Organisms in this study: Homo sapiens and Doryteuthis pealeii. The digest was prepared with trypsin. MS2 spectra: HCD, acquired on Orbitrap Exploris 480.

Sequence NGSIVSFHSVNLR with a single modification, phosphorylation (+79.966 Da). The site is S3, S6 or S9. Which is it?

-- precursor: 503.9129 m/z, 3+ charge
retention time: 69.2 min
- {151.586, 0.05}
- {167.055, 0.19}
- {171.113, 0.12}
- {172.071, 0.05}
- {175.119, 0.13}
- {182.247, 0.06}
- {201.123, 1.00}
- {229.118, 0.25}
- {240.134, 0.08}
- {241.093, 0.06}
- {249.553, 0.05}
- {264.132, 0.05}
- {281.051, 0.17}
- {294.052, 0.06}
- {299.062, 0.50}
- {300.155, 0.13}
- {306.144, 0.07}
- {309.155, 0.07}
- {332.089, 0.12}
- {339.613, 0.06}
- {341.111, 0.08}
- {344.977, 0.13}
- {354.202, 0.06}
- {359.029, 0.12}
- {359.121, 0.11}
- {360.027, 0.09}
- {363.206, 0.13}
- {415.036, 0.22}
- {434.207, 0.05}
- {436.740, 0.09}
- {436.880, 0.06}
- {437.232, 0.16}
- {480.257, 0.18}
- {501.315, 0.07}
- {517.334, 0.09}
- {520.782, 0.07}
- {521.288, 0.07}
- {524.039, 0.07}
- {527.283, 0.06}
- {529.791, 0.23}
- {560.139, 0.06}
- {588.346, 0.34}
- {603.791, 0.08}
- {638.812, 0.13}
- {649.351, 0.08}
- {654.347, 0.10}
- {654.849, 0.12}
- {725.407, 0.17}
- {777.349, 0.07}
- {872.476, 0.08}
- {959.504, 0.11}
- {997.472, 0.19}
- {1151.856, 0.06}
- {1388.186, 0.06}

The fragment evidence, y8(2+) at 480.257, y9(2+) at 529.791 and y8 at 959.504, agrees with S3 but not with S6. Compatible with y8(2+) at 480.257, y9(2+) at 529.791 and y5 at 588.346: S3. Not compatible: S9. S3 bears the modification, and the peptide is NGS(ph)IVSFHSVNLR.

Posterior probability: 0.99
Fragment ions: {"b2": 172.07, "y1": 175.12, "b3-H3PO4": 241.09, "y6-H2O(2+)": 354.20, "y6(2+)": 363.21, "y7(2+)": 436.74, "y8(2+)": 480.26, "y4": 501.32, "y9-H2O(2+)": 520.78, "y9-H2O(2+) 13C": 521.29, "y9(2+)": 529.79, "y5": 588.35, "y12-H3PO4(2+)": 649.35, "y6": 725.41, "y7": 872.48, "y8": 959.50}